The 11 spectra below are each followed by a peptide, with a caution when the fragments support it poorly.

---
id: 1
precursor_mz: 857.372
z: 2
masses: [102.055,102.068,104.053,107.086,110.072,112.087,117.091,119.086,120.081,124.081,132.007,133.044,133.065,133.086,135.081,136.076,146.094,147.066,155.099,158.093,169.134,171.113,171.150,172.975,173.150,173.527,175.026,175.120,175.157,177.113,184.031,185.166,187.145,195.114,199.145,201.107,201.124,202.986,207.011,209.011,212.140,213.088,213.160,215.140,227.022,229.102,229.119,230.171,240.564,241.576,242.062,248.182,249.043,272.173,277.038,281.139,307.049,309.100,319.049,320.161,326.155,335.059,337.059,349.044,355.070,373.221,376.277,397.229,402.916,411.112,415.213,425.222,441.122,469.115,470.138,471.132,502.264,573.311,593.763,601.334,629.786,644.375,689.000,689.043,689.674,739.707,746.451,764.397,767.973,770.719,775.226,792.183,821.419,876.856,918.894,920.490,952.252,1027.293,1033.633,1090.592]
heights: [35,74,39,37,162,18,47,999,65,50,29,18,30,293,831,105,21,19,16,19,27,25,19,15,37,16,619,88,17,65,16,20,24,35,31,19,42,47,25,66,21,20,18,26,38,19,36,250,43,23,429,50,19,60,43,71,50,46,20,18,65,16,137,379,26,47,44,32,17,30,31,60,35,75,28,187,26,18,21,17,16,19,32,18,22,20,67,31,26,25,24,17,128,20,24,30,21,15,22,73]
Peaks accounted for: no ion series assigned
Best match: unassigned

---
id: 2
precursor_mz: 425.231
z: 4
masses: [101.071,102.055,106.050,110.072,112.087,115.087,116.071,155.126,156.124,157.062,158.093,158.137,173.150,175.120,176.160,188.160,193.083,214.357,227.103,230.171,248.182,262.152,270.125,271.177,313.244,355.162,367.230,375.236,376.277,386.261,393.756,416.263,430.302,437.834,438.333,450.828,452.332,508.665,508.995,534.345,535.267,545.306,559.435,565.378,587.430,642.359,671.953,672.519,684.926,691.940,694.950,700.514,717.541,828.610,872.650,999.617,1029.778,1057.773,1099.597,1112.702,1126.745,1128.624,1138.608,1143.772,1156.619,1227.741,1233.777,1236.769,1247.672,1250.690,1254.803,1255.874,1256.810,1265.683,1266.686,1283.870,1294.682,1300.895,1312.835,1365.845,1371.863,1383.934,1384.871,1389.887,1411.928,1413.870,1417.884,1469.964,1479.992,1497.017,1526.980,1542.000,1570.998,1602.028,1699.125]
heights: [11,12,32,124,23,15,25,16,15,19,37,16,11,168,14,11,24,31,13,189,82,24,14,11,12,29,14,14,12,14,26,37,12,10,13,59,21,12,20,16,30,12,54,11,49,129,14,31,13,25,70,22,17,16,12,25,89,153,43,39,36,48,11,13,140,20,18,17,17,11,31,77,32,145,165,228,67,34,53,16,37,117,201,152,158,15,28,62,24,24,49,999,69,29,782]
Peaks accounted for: no ion series assigned
Best match: none found

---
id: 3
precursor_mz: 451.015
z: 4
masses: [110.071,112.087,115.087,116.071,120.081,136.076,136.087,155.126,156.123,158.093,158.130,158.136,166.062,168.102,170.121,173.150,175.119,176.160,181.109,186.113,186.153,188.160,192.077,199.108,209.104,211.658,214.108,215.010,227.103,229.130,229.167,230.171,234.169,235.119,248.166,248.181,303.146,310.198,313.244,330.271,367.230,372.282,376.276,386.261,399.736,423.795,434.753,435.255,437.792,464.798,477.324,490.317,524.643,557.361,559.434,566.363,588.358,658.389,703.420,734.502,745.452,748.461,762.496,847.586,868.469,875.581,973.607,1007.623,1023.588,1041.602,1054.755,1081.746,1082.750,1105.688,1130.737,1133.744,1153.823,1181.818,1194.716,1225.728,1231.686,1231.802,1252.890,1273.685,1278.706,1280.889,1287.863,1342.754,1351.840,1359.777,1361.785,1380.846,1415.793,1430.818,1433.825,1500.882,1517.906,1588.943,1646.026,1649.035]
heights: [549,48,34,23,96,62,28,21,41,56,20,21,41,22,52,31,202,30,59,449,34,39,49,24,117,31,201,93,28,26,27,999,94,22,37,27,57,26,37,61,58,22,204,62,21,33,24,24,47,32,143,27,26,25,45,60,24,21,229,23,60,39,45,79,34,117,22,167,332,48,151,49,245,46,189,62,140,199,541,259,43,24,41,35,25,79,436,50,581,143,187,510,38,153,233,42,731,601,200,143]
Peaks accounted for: no ion series assigned
Best match: none found

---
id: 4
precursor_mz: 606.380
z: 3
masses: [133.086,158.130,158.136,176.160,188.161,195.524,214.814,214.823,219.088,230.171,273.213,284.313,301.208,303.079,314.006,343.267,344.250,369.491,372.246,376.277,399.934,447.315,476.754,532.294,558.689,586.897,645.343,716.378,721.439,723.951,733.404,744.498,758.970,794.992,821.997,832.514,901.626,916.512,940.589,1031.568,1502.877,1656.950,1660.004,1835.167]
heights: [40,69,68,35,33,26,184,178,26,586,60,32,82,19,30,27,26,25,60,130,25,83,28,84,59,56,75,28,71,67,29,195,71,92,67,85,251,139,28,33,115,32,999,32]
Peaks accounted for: no ion series assigned
Best match: unidentified

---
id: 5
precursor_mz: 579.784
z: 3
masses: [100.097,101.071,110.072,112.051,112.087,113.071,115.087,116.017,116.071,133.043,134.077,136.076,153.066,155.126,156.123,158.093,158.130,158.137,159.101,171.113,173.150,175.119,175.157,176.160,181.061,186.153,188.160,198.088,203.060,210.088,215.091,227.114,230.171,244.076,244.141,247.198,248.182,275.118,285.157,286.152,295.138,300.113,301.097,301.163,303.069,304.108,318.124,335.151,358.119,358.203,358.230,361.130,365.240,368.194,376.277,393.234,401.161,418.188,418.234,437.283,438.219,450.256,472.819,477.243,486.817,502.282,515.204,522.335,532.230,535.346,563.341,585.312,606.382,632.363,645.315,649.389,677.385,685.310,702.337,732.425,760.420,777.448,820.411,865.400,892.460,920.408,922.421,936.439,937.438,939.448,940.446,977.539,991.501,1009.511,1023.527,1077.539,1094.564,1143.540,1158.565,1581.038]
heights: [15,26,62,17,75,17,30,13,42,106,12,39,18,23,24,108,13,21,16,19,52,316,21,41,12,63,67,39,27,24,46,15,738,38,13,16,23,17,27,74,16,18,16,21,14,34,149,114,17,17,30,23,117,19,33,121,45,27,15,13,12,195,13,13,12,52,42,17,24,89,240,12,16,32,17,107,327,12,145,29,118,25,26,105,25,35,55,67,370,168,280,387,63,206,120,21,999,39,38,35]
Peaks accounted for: no ion series assigned
Best match: no peptide assigned

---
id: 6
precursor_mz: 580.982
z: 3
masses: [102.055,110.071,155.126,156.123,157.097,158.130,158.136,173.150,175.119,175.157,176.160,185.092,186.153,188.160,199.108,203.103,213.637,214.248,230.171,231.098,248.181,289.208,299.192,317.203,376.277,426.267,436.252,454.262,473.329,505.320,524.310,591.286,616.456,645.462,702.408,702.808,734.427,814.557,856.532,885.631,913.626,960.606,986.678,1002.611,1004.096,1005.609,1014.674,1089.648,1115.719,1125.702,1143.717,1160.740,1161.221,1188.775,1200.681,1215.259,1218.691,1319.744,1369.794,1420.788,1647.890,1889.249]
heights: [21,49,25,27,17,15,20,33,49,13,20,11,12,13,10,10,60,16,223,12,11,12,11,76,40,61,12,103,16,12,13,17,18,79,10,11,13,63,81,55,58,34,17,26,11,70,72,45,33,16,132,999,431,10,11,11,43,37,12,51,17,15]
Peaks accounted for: no ion series assigned
Best match: no reliable match

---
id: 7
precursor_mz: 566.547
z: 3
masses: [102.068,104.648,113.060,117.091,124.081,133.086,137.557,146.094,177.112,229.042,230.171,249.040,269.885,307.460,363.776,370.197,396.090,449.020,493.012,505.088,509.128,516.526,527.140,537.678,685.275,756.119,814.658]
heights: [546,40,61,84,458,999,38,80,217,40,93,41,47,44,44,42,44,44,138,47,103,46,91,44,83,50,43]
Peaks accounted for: no ion series assigned
Best match: unassigned

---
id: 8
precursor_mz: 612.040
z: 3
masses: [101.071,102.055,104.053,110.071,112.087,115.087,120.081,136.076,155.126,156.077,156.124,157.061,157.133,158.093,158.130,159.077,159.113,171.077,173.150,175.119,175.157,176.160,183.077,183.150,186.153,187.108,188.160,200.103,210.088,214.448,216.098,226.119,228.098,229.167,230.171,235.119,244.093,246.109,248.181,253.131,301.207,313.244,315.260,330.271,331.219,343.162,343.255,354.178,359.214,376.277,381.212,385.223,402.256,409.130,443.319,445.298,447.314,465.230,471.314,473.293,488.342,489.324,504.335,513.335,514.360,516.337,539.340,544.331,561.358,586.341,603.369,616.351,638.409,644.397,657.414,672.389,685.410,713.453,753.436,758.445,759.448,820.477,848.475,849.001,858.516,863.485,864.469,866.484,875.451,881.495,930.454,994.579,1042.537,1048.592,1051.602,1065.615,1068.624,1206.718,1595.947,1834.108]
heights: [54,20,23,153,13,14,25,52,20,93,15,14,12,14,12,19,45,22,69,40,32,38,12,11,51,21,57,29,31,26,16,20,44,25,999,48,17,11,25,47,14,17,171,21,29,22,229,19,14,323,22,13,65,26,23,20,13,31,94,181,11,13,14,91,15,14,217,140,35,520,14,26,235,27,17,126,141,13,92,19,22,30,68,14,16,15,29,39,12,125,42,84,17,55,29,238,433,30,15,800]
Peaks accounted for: no ion series assigned
Best match: no confident match

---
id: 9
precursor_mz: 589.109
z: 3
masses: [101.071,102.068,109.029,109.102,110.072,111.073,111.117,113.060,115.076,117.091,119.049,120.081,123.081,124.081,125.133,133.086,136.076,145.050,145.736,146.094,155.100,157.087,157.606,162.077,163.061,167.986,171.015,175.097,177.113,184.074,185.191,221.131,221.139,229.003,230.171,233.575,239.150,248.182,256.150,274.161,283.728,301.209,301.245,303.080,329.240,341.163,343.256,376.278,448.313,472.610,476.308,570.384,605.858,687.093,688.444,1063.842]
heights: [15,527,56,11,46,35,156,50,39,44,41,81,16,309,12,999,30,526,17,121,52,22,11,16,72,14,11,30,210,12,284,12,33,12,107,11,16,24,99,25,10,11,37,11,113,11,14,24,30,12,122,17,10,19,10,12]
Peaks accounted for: no ion series assigned
Best match: unknown

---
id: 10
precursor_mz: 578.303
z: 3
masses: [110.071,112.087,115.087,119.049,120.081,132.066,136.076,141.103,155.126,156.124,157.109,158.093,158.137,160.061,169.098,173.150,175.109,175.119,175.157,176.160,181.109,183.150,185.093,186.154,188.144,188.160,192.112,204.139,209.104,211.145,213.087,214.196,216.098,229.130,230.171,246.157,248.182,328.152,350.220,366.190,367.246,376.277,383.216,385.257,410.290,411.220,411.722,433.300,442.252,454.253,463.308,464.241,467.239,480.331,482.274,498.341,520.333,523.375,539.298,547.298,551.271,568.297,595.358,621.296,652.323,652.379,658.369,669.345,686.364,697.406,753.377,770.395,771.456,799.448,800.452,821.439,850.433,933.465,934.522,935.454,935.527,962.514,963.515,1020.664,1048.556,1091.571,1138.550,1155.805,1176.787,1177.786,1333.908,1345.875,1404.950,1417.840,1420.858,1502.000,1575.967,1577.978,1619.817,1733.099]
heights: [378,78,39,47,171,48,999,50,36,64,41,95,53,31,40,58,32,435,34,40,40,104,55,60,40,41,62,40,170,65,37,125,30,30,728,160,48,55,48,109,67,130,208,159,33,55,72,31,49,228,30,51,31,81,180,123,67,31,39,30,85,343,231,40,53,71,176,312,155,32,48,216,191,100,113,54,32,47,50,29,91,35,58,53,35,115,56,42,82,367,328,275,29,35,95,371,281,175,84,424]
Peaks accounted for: no ion series assigned
Best match: no peptide assigned

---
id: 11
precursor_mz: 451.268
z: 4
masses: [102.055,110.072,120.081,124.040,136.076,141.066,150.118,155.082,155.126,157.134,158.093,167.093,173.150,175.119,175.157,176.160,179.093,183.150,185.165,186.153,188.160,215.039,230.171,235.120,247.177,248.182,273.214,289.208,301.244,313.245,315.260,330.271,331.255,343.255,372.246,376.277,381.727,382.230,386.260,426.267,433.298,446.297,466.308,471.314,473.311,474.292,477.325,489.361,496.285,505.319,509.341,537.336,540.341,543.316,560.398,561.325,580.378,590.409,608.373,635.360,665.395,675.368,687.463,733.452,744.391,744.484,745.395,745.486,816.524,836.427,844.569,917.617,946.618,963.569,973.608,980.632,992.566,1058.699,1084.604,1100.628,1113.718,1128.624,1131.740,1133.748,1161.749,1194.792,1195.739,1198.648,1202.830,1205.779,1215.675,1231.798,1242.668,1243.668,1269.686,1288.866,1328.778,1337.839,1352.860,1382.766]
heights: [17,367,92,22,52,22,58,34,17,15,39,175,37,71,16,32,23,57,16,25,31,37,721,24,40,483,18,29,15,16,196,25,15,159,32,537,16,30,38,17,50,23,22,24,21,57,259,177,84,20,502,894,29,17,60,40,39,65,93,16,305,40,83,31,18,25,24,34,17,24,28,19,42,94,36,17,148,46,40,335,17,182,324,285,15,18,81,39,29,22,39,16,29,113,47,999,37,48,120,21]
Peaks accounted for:
* 376.277 = y1 +K[+229.1629]
* 489.361 = y2 +L
* 560.398 = y3 +A
* 1084.604 = b9
* 1242.668 = b11 +SA
* 102.055 = immonium E
* 230.171 = intact tag
Best match: [+42.0106]-MLGRSLREVSAALK[+229.1629]
Chance of being right: 0.55
Runners-up: -

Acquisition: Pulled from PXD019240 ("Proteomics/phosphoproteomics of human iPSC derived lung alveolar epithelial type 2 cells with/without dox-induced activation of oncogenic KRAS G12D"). Sample source (organism): Homo sapiens. The peptides result from digestion with trypsin. MS/MS acquired on Q Exactive HF-X. Fragments with a clear isotope pattern were recalculated as singly charged ions.